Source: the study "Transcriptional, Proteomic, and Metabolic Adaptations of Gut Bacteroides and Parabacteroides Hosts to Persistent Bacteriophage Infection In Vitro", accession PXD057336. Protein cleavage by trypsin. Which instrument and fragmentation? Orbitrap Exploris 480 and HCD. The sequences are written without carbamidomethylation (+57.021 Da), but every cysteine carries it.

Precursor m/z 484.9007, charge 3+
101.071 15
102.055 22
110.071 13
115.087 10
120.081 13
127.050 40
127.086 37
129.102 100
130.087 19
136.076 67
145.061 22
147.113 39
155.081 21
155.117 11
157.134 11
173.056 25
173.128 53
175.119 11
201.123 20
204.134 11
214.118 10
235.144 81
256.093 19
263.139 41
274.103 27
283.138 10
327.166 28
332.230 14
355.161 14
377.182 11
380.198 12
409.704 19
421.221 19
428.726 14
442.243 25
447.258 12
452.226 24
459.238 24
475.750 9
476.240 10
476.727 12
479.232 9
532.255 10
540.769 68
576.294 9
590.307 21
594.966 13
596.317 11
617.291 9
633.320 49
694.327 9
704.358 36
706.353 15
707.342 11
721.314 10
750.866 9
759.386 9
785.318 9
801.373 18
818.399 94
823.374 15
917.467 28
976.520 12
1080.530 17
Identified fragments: 147.113 [y1]; 204.134 [y2]; 332.230 [y3]; 447.258 [y4]; 576.294 [y5]; 633.320 [y6]; 704.358 [y7]; 818.399 [y8]; 409.704 [y8 2+]; 917.467 [y9]; 459.238 [y9 2+]; 1080.530 [y10]; 540.769 [y10 2+]; 590.307 [y11 2+]; 173.056 [b2]; 274.103 [b3]; 129.102 [y1-H2O]; 130.087 [y1-NH3]; 801.373 [y8-NH3]; 532.255 [y10-NH3 2+]; 256.093 [b3-H2O]; 355.161 [b4-H2O]; 617.291 [b6-H2O]; 145.061 [a2]; 479.232 [precursor-NH3 3+]; 173.128 [internal-TV-CO]; 201.123 [internal-TV]; 214.118 [internal-VN]; 235.144 [internal-VY-CO]; 263.139 [internal-VY]; 377.182 [internal-YVN]; 102.055 [immonium E]; 136.076 [immonium Y]
Proposed sequence: GDTVYVNAGEDKGK
Probability: 0.90
Could also be: none
Formula: C61H97N17O24
Theoretical neutral mass: 1451.6892 Da
Error: -6.2 ppm
Matched intensity: 69%
Cleavages seen: 12 of 13
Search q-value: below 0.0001
Order not shown by the fragments: G1-D2